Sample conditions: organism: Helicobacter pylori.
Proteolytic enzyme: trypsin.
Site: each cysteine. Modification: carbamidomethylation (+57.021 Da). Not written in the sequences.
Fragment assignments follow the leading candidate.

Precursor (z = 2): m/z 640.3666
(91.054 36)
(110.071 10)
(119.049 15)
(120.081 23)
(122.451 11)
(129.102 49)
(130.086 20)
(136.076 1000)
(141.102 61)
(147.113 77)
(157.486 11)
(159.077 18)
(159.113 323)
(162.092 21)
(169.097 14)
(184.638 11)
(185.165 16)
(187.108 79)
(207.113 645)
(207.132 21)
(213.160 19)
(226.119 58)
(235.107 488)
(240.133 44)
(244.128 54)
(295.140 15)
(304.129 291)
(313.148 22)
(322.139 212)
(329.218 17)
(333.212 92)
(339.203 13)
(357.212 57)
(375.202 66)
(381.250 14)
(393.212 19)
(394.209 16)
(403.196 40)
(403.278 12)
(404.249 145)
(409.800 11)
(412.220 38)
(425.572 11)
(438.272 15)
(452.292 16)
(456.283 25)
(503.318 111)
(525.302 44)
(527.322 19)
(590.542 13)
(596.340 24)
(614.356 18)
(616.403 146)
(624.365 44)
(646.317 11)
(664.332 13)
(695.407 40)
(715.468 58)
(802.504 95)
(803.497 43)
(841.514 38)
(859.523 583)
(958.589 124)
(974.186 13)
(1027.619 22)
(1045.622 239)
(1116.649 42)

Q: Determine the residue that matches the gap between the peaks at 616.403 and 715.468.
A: Observed difference: 99.065. Matching residue: valine (V). Residue mass: 99.068.

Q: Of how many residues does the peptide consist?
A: It contains 13 residues.

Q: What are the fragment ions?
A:
- y1-H2O, 129.102
- y1-NH3, 130.086
- immonium Y, 136.076
- y1, 147.113
- int(AS), 159.077
- int(SV-CO), 159.113
- int(SV-H2O), 169.097
- int(VI-CO), 185.165
- int(SV), 187.108
- a2, 207.113
- int(VI), 213.160
- int(SVG-H2O), 226.119
- b2, 235.107
- int(SVG), 244.128
- b3-H2O, 304.129
- b3, 322.139
- y3, 333.212
- int(GSVI), 357.212
- b4-H2O, 403.196
- y4, 404.249
- y5, 503.318
- y6, 616.403
- b7-H2O, 646.317
- b7, 664.332
- y7, 715.468
- y8, 802.504
- y9-H2O, 841.514
- y9, 859.523
- y10, 958.589
- y11-H2O, 1027.619
- y11, 1045.622
- y12, 1116.649

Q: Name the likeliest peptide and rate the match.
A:
1. YASVGSVIVASVK 99%